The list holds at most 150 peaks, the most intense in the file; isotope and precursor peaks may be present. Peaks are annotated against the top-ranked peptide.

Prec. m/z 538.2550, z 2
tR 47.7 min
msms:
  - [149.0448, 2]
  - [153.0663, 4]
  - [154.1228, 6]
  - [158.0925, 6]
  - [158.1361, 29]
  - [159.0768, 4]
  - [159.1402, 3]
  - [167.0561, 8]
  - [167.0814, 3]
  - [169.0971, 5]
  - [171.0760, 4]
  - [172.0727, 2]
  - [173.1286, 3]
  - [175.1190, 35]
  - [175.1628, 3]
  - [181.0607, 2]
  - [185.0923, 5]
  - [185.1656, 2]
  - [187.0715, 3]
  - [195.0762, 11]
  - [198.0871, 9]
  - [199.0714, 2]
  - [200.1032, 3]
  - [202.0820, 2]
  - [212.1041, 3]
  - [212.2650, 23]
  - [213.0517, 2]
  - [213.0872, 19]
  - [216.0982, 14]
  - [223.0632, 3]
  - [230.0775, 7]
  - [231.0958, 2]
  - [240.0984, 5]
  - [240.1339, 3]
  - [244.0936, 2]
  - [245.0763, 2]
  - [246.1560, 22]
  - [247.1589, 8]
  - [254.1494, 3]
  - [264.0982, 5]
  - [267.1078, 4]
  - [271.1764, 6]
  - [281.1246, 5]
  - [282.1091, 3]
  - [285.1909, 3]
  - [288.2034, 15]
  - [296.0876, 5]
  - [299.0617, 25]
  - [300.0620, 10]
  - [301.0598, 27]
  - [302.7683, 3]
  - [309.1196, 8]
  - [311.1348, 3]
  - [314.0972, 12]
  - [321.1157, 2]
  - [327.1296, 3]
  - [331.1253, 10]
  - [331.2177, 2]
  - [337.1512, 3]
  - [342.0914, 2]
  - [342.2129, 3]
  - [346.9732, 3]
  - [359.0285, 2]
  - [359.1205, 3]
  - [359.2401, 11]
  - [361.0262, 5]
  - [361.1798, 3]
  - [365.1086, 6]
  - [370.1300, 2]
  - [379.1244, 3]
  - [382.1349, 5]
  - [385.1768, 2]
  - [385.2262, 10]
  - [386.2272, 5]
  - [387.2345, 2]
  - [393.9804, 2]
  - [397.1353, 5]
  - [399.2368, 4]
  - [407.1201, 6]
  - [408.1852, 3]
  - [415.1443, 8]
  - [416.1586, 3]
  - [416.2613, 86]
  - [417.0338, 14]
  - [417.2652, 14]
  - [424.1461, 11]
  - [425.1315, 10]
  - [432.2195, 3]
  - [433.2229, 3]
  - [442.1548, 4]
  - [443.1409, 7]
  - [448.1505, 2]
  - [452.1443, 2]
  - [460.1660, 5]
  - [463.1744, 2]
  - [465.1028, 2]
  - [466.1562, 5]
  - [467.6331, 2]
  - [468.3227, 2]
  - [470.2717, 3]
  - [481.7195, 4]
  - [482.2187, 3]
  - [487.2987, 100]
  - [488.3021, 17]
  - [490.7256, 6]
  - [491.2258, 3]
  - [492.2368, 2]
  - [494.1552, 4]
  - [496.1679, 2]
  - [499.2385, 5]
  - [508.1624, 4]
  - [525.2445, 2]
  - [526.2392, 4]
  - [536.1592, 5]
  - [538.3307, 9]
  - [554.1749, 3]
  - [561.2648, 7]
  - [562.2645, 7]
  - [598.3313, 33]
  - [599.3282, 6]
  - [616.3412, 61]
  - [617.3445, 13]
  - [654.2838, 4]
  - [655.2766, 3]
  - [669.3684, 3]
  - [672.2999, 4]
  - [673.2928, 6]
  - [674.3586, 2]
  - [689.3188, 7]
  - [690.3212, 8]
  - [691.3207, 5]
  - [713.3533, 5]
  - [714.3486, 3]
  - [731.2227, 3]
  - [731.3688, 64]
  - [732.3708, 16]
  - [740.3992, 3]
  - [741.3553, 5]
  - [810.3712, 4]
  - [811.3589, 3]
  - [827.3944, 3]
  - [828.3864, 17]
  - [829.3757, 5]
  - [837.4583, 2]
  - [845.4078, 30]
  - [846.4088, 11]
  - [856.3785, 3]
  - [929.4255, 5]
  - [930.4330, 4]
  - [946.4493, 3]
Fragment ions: 158.0925 (y1-NH3) | 175.1190 (y1) | 198.0871 (internal TN-H2O) | 200.1032 (internal AGA) | 202.0820 (internal ND-CO) | 213.0872 (b2-H2O) | 216.0982 (internal TN) | 230.0775 (internal ND) | 231.0958 (b2) | 245.0763 (internal DE) | 271.1764 (y2-NH3) | 288.2034 (y2) | 327.1296 (b3-H2O) | 331.1253 (internal TND) | 342.2129 (y3-NH3) | 359.1205 (internal NDE) | 359.2401 (y3) | 399.2368 (y4-NH3) | 416.2613 (y4) | 417.2652 (y4 M+1) | 442.1548 (b4-H2O) | 443.1409 (b4-NH3) | 460.1660 (b4) | 470.2717 (y5-NH3) | 487.2987 (y5) | 488.3021 (y5 M+1) | 598.3313 (y6-H2O) | 616.3412 (y6) | 617.3445 (y6 M+1) | 713.3533 (y7-H2O) | 731.3688 (y7) | 732.3708 (y7 M+1) | 827.3944 (y8-H2O) | 828.3864 (y8-NH3) | 845.4078 (y8) | 846.4088 (y8 M+1) | 929.4255 (y9-NH3) | 930.4330 (y9-NH3 M+1)
Call: [Acetyl]-STNDEAGALR
Probability correct: 0.99
Runners-up: none
Molecular formula: C42H70N14O19
Theoretical neutral mass: 1074.4942 Da
Mass error: +1.2 ppm
Bonds covered: 8 of 9
Source protein: Truncated hemoglobin 3 (THB3, R9S068)
Location: 2-11
Organism: Chlamydomonas reinhardtii
Observed mass: 1074.495 Da

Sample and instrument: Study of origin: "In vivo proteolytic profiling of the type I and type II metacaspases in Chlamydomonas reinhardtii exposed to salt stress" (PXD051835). The sample under study is from Chlamydomonas reinhardtii. Recorded for this sample: material: cells; extract: N-terminal peptides enriched by strong cation exchange; mix: wild type (light label) and metacaspase mutant (heavy label). For digestion, trypsin was used. Spectra were recorded on Q Exactive HF using HCD fragmentation.